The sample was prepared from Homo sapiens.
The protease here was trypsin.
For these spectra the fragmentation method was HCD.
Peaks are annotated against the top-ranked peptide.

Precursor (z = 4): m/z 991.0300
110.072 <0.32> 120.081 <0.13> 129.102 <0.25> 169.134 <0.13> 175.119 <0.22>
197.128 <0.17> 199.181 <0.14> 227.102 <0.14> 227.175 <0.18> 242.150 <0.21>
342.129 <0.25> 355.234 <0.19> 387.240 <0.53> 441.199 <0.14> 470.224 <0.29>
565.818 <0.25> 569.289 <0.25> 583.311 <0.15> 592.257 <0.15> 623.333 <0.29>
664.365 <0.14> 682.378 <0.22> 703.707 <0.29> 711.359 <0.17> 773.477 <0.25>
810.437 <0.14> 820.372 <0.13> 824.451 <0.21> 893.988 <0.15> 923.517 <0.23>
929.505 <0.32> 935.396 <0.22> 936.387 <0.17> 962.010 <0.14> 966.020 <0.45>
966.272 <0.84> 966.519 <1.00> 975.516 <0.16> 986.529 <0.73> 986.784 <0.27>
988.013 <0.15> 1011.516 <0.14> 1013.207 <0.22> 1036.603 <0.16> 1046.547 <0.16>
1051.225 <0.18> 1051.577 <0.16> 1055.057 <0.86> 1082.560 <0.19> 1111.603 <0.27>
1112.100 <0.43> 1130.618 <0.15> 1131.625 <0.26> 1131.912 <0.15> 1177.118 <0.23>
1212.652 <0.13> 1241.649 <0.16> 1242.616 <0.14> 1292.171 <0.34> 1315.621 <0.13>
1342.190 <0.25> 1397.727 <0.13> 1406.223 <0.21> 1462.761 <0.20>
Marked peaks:
966.519  y33^4+2i
1055.057  y18^2
966.272  y33^4+i
986.529  y17^2
387.240  y6^2
966.020  y33^4
1112.100  y19^2+i
1292.171  y22^2
110.072  H immonium
929.505  y16^2
623.333  y10^2
470.224  int PEDK
703.707  y18^3
1111.603  y19^2
1131.625  y9+i
565.818  y9^2
773.477  y6
342.129  int PED
569.289  b5
923.517  b8
1177.118  y20^2
682.378  b6
175.119  y1
1013.207  y26^3
242.150  int LQ
1406.223  y24^2
1462.761  y25^2
355.234  int LQI
227.175  int II
197.128  b2
975.516  y25^3
1036.603  b9
1241.649  y21^2
1046.547  y18-17^2
583.311  int PEDKL
1130.618  y9
893.988  y15^2
810.437  b7
227.102  int PE
664.365  b6-18
199.181  int II-28
441.199  b4
169.134  a2
Possible sequences:
  VPEDKLQIIIEVTEMLHNASLLIDDIEDNSKLRR as its M+1 isotope (prob. 90%)
Molecular formula: C172H291N47O57S; Monoisotopic mass: 3959.1038 Da; Explained intensity: 78%; Bond coverage: 21 of 33; Organism: Homo sapiens; Precursor neutral mass: 3960.091 Da (M+1 peak)